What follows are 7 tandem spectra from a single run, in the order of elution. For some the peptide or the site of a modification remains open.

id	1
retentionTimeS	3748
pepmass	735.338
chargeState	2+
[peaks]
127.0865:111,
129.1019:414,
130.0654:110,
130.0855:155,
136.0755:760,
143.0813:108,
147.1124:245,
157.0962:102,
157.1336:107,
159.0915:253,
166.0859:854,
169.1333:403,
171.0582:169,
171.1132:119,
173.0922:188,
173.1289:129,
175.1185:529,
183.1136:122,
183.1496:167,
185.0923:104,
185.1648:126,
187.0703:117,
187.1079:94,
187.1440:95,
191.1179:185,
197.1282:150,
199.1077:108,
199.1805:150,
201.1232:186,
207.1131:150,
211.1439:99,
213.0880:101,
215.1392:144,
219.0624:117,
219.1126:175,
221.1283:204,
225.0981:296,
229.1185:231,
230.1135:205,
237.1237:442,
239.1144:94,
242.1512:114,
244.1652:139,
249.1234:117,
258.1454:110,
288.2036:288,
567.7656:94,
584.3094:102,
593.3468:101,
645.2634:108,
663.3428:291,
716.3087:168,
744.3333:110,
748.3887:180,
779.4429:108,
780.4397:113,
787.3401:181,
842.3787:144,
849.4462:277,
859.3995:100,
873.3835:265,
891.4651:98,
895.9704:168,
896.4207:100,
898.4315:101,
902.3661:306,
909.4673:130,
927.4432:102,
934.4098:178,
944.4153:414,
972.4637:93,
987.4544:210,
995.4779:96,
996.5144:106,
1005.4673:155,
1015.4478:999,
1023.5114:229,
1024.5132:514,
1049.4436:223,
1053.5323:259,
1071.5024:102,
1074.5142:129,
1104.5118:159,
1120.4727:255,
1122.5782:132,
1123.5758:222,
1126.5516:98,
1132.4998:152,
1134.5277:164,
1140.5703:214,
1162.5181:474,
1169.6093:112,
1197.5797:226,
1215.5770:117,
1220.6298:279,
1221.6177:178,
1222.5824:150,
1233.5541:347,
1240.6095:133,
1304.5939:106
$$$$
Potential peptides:
- IDYGTGHEAAFAAF (0.99)
Bond coverage: 7 of 13
Identified fragments: 136.0755 (imm. Y) | 166.0859 (y1+) | 201.1232 (a2+) | 219.1126 (y2-H2O+) | 229.1185 (b2+) | 237.1237 (y2+) | 744.3333 (b7+) | 944.4153 (b9+) | 987.4544 (a10+) | 1015.4478 (b10+) | 1134.5277 (a11+) | 1162.5181 (b11+) | 1233.5541 (b12+) | 1304.5939 (b13+)

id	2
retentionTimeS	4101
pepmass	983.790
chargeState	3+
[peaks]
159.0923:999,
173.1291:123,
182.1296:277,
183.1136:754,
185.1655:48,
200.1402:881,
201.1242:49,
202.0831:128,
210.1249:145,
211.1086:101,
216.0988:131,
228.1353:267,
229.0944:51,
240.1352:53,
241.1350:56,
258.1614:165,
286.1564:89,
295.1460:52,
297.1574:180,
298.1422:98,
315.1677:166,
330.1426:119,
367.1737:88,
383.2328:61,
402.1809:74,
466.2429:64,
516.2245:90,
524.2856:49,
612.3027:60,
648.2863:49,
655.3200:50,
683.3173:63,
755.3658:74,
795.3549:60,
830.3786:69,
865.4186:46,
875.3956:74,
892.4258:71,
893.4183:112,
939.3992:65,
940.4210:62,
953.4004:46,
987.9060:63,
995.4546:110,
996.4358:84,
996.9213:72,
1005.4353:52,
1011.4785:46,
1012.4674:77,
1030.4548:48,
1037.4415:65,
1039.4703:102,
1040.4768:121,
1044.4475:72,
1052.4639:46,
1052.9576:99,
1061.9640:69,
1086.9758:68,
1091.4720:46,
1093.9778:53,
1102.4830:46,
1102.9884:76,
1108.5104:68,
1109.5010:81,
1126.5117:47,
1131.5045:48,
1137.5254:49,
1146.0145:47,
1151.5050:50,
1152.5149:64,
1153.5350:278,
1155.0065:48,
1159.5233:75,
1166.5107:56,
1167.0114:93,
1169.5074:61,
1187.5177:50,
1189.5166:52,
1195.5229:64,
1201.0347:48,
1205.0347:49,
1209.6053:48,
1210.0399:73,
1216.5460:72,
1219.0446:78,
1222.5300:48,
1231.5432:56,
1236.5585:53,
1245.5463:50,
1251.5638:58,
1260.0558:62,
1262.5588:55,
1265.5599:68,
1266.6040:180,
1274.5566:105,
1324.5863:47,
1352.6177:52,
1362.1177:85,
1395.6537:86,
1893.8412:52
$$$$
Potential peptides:
- GAPVFSGEVDC(cam)TYFFTWDTKYAC(cam)VK isolated at M+1 (0.60)
Identified fragments: 159.0923 (imm. W) | 995.4546 (y15++) | 1044.4475 (y16-NH3++) | 1052.9576 (y16++) | 1093.9778 (y17-NH3++) | 1102.4830 (y17++) | 1102.9884 (y17++ isotope) | 1146.0145 (b20-H2O++) | 1153.5350 (y9-NH3+) | 1155.0065 (b20++) | 1167.0114 (y18++) | 1195.5229 (y19++) | 1236.5585 (b21++) | 1362.1177 (y22++)

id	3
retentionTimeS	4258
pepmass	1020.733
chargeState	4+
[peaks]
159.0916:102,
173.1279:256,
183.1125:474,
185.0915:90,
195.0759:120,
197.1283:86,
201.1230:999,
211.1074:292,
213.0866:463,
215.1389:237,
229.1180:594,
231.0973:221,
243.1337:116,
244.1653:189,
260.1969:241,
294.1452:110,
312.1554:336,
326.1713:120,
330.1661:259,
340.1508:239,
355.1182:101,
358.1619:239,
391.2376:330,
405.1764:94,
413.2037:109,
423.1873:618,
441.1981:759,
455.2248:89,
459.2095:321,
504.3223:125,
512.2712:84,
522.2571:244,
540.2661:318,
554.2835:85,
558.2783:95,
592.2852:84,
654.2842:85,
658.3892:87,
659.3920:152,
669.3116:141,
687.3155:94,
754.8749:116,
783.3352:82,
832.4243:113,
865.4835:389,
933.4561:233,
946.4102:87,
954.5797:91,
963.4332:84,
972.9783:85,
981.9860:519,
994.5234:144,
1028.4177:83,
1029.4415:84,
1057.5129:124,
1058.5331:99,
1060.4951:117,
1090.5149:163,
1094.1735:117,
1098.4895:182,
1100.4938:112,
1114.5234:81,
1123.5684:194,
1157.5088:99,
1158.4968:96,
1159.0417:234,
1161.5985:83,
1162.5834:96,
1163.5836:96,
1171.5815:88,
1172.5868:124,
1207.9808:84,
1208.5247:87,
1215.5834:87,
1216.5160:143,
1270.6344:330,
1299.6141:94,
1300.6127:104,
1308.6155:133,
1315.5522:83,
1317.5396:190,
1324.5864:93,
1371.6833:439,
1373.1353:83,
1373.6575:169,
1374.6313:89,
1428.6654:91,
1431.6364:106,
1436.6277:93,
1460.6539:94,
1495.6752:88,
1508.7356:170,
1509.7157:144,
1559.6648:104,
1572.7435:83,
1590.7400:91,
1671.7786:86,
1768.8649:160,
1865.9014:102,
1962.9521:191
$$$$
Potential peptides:
- EVETVELTSTNMEWLHGC(cam)PPPYHTFEEPTYIMLK isolated at M+1 (0.98)
Bond coverage: 24 of 33
Identified fragments: 159.0916 (imm. W) | 197.1283 (int(LT-H2O)) | 201.1230 (a2+) | 211.1074 (b2-H2O+) | 213.0866 (int(ET-H2O)) | 215.1389 (int(LT)) | 229.1180 (b2+) | 231.0973 (int(ET)) | 243.1337 (int(EL)) | 260.1969 (y2+) | 330.1661 (a3+) | 340.1508 (b3-H2O+) | 355.1182 (int(HGC(cam))) | 358.1619 (b3+) | 391.2376 (y3+) | 441.1981 (b4-H2O+) | 455.2248 (int(PPPY)) | 459.2095 (b4+) | 504.3223 (y4+) | 540.2661 (b5-H2O+) | 558.2783 (b5+) | 592.2852 (int(PPPYH)) | 669.3116 (b6-H2O+) | 687.3155 (b6+) | 754.8749 (y12++) | 865.4835 (y7+) | 933.4561 (y15++) | 972.9783 (y16-H2O++) | 981.9860 (y16++) | 994.5234 (y8+) | 1090.5149 (y18++) | 1098.4895 (b19-H2O++) | 1123.5684 (y9+) | 1159.0417 (y19++) | 1215.5834 (y20++) | 1270.6344 (y10+) | 1299.6141 (y21-H2O++) | 1308.6155 (y21++) | 1371.6833 (y11+) | 1373.1353 (y22++) | 1495.6752 (y24++) | 1508.7356 (y12+) | 1671.7786 (y13+) | 1768.8649 (y14+) | 1865.9014 (y15+) | 1962.9521 (y16+)

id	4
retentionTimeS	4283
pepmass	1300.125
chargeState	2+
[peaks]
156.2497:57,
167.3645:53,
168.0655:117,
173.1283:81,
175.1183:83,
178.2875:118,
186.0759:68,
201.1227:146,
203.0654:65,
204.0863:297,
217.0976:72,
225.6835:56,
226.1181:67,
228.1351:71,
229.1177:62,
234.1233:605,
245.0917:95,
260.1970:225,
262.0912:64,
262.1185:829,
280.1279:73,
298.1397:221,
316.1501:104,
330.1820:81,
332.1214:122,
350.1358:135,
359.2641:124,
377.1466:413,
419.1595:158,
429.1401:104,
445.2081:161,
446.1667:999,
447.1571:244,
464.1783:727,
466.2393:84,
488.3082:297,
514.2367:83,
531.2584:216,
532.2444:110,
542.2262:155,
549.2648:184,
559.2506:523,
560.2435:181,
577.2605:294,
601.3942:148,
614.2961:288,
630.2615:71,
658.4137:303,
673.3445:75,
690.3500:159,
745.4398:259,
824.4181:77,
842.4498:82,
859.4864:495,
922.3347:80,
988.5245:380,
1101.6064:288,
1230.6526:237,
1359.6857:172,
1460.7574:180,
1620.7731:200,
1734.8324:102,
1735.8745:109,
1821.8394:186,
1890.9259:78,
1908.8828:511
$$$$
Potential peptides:
- NFDSIISSNC(cam)TEELENSGIEVLK isolated at M+1 (0.99)
Bond coverage: 20 of 22
Identified fragments: 173.1283 (int(SI-CO)) | 201.1227 (int(SI)) | 203.0654 (int(DS)) | 229.1177 (int(EV)) | 234.1233 (a2+) | 245.0917 (b2-NH3+) | 260.1970 (y2+) | 262.1185 (b2+) | 298.1397 (int(DSI-H2O)) | 316.1501 (int(DSI)) | 332.1214 (int(FDS-H2O)) | 350.1358 (int(FDS)) | 359.2641 (y3+) | 377.1466 (b3+) | 446.1667 (b4-H2O+) | 447.1571 (b4-NH3+) | 464.1783 (b4+) | 488.3082 (y4+) | 549.2648 (a5+) | 559.2506 (b5-H2O+) | 560.2435 (b5-NH3+) | 577.2605 (b5+) | 601.3942 (y5+) | 658.4137 (y6+) | 690.3500 (b6+) | 745.4398 (y7+) | 842.4498 (y8-NH3+) | 859.4864 (y8+) | 988.5245 (y9+) | 1101.6064 (y10+) | 1230.6526 (y11+) | 1359.6857 (y12+) | 1460.7574 (y13+) | 1620.7731 (y14+) | 1734.8324 (y15+) | 1821.8394 (y16+) | 1908.8828 (y17+)

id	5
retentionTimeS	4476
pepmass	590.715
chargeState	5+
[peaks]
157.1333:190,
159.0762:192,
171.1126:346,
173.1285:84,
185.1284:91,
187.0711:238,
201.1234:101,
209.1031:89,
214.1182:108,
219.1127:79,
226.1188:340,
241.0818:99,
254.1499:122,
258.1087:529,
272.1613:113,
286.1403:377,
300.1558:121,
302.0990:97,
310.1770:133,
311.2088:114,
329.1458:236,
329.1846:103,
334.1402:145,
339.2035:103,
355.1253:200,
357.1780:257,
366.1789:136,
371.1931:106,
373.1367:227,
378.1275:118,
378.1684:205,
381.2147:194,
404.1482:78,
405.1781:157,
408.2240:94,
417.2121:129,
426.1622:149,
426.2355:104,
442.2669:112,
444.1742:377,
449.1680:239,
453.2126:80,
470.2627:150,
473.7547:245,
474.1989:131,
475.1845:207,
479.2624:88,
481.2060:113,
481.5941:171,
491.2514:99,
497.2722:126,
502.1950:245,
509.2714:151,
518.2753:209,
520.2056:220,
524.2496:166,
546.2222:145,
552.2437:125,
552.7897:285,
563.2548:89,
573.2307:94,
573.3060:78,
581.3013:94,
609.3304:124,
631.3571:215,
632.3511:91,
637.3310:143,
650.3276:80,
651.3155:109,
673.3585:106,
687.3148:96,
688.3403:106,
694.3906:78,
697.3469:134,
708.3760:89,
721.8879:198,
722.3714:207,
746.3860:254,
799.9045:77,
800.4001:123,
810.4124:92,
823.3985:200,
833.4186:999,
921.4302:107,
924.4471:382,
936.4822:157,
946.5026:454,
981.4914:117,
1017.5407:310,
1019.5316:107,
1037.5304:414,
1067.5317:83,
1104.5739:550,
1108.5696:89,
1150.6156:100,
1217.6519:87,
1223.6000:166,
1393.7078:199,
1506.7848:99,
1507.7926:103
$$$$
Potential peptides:
- VADALTTAVAHIDDLPGALSALSDLHAYK isolated at M+1 (0.99)
Bond coverage: 17 of 28
Identified fragments: 171.1126 (b2+) | 226.1188 (int(PGA)) | 254.1499 (int(TAV-H2O)) | 258.1087 (int(ADA)) | 272.1613 (int(TAV)) | 286.1403 (b3+) | 300.1558 (int(DAL)) | 310.1770 (y2+) | 329.1846 (a4+) | 339.2035 (int(LPGA)) | 357.1780 (b4+) | 366.1789 (int(HID)) | 371.1931 (int(ADAL)) | 381.2147 (y3+) | 417.2121 (y7++) | 426.2355 (int(PGALS)) | 442.2669 (a5+) | 453.2126 (int(SDLH)) | 470.2627 (b5+) | 473.7547 (y8++) | 481.2060 (int(HIDD)) | 481.5941 (y14+++) | 497.2722 (int(PGALSA)) | 509.2714 (y9++) | 518.2753 (y4+) | 552.7897 (y10++) | 609.3304 (y11++) | 631.3571 (y5+) | 673.3585 (y13++) | 697.3469 (b14++) | 721.8879 (y14++) | 746.3860 (y6+) | 833.4186 (y7+) | 946.5026 (y8+) | 1017.5407 (y9+) | 1104.5739 (y10+) | 1217.6519 (y11+) | 1393.7078 (b14+) | 1506.7848 (b15+) | 1507.7926 (b15+ isotope)

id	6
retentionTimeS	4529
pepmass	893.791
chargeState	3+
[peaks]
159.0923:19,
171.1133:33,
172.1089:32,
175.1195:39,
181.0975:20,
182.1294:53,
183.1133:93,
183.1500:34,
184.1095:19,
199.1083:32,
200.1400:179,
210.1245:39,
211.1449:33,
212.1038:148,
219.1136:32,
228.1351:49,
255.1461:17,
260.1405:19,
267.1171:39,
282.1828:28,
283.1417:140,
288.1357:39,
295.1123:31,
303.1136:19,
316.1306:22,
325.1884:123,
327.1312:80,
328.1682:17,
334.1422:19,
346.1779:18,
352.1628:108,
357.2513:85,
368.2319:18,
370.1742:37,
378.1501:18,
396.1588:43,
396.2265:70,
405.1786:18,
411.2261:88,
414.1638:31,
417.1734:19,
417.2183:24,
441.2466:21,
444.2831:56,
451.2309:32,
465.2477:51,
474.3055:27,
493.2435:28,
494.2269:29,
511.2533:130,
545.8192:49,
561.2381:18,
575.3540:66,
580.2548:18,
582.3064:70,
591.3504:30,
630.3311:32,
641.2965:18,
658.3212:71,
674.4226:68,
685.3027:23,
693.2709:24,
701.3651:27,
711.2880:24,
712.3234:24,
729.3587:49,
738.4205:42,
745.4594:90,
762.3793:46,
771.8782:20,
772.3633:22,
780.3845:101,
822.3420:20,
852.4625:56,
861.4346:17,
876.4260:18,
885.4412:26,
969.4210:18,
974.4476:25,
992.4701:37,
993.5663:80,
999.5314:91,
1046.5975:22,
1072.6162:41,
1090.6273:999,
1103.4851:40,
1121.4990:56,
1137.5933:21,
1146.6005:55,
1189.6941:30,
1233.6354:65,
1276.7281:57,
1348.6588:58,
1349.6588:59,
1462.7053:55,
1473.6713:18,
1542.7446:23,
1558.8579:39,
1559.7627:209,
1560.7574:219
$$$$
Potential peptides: unknown

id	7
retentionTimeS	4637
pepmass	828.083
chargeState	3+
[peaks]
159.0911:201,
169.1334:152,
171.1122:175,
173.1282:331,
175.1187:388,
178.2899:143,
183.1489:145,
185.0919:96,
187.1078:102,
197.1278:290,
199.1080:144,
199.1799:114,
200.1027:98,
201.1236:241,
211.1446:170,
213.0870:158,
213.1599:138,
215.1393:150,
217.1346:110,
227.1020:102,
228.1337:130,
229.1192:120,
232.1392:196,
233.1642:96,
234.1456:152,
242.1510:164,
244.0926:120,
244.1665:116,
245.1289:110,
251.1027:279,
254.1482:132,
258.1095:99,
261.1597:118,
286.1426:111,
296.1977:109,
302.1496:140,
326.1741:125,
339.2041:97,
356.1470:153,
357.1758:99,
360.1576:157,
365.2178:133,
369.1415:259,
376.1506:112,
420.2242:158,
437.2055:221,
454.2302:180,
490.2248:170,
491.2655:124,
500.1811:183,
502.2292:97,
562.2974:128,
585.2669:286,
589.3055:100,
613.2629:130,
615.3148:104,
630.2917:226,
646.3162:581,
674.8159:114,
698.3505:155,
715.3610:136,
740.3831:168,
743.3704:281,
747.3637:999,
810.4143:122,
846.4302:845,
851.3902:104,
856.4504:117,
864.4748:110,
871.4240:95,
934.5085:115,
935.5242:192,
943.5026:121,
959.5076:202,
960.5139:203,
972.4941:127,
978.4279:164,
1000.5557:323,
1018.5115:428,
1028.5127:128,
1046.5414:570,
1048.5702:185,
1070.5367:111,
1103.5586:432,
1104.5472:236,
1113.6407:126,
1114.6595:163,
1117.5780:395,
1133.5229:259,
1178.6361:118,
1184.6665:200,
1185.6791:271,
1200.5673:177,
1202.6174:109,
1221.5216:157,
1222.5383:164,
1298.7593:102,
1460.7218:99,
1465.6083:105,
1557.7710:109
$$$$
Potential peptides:
- QAANM(ox)ILLDDNFASIVTGVEEGR isolated at M+3 (0.98)
Bond coverage: 10 of 22
Identified fragments: 175.1187 (y1+) | 200.1027 (b2+) | 232.1392 (y2+) | 286.1426 (y5-H2O++) | 490.2248 (y4+) | 646.3162 (y6+) | 740.3831 (b7-H2O+) | 747.3637 (y7+) | 846.4302 (y8+) | 959.5076 (y9+) | 960.5139 (y9+ isotope) | 1046.5414 (y10+) | 1117.5780 (y11+)

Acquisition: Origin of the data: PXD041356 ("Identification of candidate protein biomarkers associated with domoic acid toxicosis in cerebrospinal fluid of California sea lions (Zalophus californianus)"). The biological source of the sample is Zalophus californianus. Sample conditions: material: cerebrospinal fluid; setting: stranded animals in rehabilitation, collected post-mortem. Cleaved with trypsin. MS/MS acquired on Orbitrap Fusion Lumos.